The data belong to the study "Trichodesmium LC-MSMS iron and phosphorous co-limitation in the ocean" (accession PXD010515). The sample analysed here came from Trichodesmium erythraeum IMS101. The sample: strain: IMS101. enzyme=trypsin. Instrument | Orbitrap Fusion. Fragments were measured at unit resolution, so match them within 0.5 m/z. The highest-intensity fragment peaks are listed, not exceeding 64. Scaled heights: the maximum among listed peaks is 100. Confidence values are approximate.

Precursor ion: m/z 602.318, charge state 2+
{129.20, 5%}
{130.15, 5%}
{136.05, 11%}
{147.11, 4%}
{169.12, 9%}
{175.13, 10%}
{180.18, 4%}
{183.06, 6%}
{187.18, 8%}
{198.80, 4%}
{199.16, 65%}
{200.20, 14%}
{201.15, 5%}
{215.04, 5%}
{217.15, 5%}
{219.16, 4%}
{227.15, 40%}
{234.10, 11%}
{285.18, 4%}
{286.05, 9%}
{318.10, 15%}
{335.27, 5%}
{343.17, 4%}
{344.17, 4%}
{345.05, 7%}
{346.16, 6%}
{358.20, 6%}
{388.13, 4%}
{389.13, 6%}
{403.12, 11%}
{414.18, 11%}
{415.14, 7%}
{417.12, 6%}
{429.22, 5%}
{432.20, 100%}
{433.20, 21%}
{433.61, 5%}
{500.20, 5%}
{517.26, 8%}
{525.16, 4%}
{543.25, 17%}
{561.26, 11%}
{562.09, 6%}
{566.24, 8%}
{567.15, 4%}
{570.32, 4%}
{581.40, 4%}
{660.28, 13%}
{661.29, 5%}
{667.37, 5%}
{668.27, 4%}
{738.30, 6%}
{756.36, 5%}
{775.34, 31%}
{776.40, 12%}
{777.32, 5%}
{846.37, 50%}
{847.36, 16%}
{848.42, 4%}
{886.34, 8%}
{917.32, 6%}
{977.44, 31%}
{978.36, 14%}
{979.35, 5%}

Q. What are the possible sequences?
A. LLMADVEPTSK (almost certain, 99%)

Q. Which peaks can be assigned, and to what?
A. 147.11 y1, 199.16 a2, 217.15 y2-NH3, 227.15 b2, 234.10 y2, 318.10 y3-NH3, 335.27 y3, 358.20 b3, 388.13 y7++, 414.18 y4-H2O, 429.22 b4, 432.20 y4, 433.20 y4 M+1, 543.25 y5-H2O, 561.26 y5, 660.28 y6, 661.29 y6 M+1, 775.34 y7, 776.40 y7 M+1, 846.37 y8, 847.36 y8 M+1, 977.44 y9, 978.36 y9 M+1

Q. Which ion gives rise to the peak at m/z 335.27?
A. Ion: y3. m/z: 335.27. Corresponds to the last 3 residues (TSK), charge 1+.

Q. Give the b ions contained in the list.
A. b2, b3 and b4.

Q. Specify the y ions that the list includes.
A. y1, y2, y3, y4, y5, y6, y7, y8 and y9.